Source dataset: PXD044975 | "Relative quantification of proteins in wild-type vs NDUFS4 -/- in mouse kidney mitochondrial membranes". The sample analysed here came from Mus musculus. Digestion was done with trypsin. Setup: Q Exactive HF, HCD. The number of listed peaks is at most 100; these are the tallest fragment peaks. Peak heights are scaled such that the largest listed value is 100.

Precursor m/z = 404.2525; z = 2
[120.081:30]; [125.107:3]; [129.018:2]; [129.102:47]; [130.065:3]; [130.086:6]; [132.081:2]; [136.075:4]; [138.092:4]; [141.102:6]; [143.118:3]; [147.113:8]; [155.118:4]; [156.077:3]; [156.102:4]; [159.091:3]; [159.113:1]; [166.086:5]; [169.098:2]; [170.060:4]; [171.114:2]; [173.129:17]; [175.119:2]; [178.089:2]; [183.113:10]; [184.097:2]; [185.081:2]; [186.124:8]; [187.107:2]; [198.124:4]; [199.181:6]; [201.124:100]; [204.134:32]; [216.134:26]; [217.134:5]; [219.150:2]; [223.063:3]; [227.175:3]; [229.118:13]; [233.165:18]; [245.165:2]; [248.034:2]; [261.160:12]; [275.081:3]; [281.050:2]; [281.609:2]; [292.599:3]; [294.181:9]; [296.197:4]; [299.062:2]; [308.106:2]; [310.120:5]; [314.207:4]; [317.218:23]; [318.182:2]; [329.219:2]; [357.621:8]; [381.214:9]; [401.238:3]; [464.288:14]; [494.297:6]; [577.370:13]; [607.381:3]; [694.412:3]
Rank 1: LSLLYAK (prob. 95%)
Chemical formula: C39H66N8O10; Calculated mass: 806.4902 Da; Precursor mass error: +0.3 ppm; Matched intensity: 41%; Cleavages seen: 5 of 6; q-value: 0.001; Protein: DNA-dependent protein kinase catalytic subunit (Prkdc, P97313)
Fragment assignments:
m/z 129.102: y_1-H2O
m/z 130.086: y_1-NH3
m/z 136.075: immonium Y
m/z 147.113: y_1
m/z 173.129: a_2
m/z 183.113: b_2-H2O
m/z 201.124: b_2
m/z 296.197: b_3-H2O
m/z 314.207: b_3
m/z 381.214: y_3
m/z 494.297: y_4
m/z 607.381: y_5
m/z 694.412: y_6